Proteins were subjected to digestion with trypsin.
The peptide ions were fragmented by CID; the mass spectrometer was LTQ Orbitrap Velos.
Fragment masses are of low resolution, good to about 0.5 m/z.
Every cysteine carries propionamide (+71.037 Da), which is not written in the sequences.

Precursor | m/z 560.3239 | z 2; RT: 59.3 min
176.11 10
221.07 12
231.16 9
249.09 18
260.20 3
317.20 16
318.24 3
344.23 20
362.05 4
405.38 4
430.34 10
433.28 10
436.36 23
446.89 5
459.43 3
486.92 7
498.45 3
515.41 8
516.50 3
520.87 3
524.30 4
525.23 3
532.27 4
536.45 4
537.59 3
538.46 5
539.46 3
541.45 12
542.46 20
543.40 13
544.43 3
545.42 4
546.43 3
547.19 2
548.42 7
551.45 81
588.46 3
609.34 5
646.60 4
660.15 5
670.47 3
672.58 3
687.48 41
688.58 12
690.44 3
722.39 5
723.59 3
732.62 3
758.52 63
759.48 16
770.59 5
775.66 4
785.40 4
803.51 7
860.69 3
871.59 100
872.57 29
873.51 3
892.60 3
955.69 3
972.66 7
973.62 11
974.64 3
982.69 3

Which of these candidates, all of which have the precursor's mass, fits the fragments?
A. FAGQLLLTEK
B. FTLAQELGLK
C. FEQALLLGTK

Best fit: B
The counts of b and y ions that match are 3 for A, 17 for B and 5 for C.

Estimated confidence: secure
Peaks accounted for: 871.59: y8+, 551.45: precursor-H2O++, 758.52: y7+, 687.48: y6+, 872.57: y8+ isotope, 436.36: y8++, 542.46: y5-NH3+, 344.23: b3-H2O+, 249.09: b2+, 317.20: y3+, 759.48: y7+ isotope, 541.45: y5-H2O+, 221.07: a2+, 688.58: y6+ isotope, 973.62: b9+, 433.28: b4+, 430.34: y4+, 231.16: b2-H2O+, 803.51: b7+, 972.66: y9+, 486.92: y9++, 405.38: a4+, 785.40: b7-H2O+, 974.64: b9+ isotope, 690.44: b6+, 670.47: y6-NH3+, 260.20: y2+